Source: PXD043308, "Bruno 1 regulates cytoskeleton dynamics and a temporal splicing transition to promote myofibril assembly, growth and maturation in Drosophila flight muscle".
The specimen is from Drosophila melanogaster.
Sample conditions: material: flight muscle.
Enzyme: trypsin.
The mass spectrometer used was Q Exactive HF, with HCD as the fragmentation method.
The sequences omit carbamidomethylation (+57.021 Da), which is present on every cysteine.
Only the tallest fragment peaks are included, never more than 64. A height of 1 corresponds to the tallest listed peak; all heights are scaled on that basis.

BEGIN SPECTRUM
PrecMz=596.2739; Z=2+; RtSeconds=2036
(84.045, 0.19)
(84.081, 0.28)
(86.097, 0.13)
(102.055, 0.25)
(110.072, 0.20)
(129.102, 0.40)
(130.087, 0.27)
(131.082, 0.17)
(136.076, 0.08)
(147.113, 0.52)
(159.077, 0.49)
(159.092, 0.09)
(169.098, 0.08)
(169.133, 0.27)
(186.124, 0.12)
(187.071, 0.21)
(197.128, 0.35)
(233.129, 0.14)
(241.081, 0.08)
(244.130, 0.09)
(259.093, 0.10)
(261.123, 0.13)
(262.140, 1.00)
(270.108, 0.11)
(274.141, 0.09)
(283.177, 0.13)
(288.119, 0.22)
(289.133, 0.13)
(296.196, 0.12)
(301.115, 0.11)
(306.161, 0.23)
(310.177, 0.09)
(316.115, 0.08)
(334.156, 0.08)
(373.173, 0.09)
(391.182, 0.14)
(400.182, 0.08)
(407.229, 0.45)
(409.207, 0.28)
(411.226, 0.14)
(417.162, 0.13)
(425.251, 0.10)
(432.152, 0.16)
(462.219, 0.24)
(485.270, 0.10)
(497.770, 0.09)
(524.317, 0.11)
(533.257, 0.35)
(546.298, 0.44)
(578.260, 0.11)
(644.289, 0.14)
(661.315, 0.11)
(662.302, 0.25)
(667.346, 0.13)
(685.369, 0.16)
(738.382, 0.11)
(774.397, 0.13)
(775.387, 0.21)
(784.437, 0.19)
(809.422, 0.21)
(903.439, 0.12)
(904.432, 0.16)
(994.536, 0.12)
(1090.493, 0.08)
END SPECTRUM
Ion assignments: [(147.113, "y1"), (262.140, "y2"), (391.182, "y3"), (462.219, "y4"), (533.257, "y5"), (662.302, "y6"), (775.387, "y7"), (904.432, "y8"), (1090.493, "y10"), (159.077, "b2"), (288.119, "b3"), (417.162, "b4"), (129.102, "y1-H2O"), (130.087, "y1-NH3"), (244.130, "y2-H2O"), (373.173, "y3-H2O"), (644.289, "y6-H2O"), (270.108, "b3-H2O"), (131.082, "a2"), (316.115, "GEE internal"), (84.045, "imm E-H2O"), (84.081, "imm K-NH3"), (86.097, "imm L/I"), (102.055, "imm E")]
Match: TGEELQ[Deamidated]AAEDK [95%]
Modifications: deamidation on Q6; Formula: C48H78N12O23; Precursor error: +2.5 ppm; Neutral mass: 1190.533 Da